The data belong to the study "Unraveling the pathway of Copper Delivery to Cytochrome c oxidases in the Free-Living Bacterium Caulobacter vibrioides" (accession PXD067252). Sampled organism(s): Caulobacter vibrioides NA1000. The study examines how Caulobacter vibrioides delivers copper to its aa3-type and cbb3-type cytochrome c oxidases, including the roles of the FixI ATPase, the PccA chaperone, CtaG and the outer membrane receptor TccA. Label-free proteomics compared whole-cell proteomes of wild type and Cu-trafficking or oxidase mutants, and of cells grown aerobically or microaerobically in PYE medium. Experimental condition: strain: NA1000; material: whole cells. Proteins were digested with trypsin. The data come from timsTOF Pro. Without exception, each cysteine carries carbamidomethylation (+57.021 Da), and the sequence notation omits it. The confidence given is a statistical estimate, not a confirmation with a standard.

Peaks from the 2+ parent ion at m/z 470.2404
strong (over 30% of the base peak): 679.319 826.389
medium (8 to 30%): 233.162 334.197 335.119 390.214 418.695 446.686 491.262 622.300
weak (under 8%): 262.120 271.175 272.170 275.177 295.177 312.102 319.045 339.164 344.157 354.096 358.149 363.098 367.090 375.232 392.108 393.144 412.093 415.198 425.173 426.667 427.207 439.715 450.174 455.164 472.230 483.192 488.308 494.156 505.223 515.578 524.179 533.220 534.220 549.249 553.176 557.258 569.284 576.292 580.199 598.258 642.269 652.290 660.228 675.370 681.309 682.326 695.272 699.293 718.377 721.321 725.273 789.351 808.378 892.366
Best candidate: LFGMTGWK, 0.99
Calculated mass: 938.4684 Da | Error: -2.3 ppm | Cleavages seen: 5 of 7 | Protein's organism: Caulobacter vibrioides | Observed mass: 938.466 Da
Peak labels: y3 at 390.214, y4 at 491.262, y5 at 622.300, y6 at 679.319, y7 at 826.389, y7-H2O at 808.378, a2 at 233.162